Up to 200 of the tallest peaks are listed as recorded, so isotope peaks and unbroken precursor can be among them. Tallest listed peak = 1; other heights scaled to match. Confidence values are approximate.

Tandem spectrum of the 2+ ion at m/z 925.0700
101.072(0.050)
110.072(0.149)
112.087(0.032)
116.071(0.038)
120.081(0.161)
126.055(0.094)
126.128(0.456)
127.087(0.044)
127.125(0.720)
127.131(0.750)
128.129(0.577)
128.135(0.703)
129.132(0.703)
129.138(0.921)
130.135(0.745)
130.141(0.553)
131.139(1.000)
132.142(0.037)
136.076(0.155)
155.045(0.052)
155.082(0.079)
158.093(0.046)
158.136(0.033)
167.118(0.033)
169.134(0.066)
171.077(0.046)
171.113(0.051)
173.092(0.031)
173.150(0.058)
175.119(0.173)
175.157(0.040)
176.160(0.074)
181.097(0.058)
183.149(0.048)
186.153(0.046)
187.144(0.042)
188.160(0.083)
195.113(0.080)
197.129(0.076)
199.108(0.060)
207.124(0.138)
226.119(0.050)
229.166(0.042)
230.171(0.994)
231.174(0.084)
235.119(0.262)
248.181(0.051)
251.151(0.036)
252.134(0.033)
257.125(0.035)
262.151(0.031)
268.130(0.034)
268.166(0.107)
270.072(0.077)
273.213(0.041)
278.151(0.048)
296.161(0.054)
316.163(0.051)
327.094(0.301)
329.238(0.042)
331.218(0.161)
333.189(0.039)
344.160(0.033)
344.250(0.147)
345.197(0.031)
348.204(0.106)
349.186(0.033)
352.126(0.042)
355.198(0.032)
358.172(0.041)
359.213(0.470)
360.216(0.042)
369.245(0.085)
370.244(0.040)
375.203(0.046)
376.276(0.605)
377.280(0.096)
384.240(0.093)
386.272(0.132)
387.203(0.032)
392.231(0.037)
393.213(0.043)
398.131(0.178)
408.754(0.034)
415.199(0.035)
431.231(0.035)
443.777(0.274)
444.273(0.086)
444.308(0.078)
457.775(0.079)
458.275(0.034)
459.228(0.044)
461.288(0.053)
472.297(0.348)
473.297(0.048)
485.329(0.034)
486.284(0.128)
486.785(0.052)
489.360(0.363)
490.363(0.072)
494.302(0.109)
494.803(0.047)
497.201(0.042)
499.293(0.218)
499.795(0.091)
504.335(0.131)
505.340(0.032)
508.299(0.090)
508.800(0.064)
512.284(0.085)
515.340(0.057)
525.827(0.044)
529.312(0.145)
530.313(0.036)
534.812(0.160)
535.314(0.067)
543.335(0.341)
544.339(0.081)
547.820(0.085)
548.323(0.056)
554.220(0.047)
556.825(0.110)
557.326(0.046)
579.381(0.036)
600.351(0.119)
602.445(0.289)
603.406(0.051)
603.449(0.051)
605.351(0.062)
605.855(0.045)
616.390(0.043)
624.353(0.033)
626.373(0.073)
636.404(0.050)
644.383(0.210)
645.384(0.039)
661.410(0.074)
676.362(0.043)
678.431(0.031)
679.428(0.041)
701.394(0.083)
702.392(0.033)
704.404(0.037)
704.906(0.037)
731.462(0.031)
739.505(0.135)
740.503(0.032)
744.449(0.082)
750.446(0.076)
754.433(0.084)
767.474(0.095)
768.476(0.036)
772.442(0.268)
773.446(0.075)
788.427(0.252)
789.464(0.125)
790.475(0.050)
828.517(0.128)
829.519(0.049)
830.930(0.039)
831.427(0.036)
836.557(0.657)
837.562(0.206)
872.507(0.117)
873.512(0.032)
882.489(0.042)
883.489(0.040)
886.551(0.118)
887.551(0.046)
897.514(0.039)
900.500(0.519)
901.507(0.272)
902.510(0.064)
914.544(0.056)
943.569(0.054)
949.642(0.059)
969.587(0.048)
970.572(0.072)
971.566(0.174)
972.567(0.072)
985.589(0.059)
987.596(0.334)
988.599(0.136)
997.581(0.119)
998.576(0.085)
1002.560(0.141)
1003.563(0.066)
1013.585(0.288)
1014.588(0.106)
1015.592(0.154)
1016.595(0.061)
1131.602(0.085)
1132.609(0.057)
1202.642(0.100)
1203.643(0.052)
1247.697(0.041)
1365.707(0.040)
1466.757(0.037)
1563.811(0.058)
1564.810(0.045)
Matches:
- [TMT6plex]-ELATQQLPHLLK[TMT6plex] | 0.99
Modifications: a TMT 6/10/11-plex tag on the N-terminus and a TMT 6/10/11-plex tag on K12
Formula: C79[13C]8H147N19[15N]2O22
Monoisotopic mass: 1848.1239 Da
Explained intensity: 59%
Backbone bonds with an ion: 11 of 11
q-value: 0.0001
Protein match: Protein S100-A13 (S100a13, P97352)
Species: Mus musculus
Order not shown by the fragments: none
Identified fragments: reporter ion (131.139), whole tag (230.171), reporter ion (129.138), reporter ion (127.131), reporter ion (130.135), reporter ion (127.125), reporter ion (128.135), reporter ion (129.132), y5 (836.557), y1 (376.276), reporter ion (128.129), reporter ion (130.141), b6 (900.500), b1 (359.213), reporter ion (126.128), y2 (489.360), b2 (472.297), b3 (543.335), y3 (602.445), b7 (1013.585), b6 iso1 (901.507), b5 (772.442), b4 (644.383), y5 iso1 (837.562), a1 (331.218), H immonium (110.072), y4 (739.505), a6 (872.507), internal LPH (348.204), b7 iso1 (1014.588), y1 iso1 (377.280), whole tag iso1 (231.174), b5-H2O (754.433), a5 (744.449), b3 iso1 (544.339), b5 iso1 (773.446), b4-H2O (626.373), y2 iso1 (490.363), b6 iso2 (902.510), a7 (985.589), y6 (949.642), a3 (515.340), internal LPHL (461.288), y3 iso1 (603.449), Q immonium (101.072), b2 iso1 (473.297), a4 (616.390), b1 iso1 (360.216), b6-H2O (882.489), b9 (1247.697), internal TQQ (358.172), b6-H2O iso1 (883.489), b4 iso1 (645.384), reporter ion iso1 (132.142), b9++ (624.353), a6 iso1 (873.512), y4 iso1 (740.503)

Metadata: Material from Mus musculus was analysed. Sample conditions: material: skeletal muscle. The proteins had been digested by trypsin. Acquired on Q Exactive HF.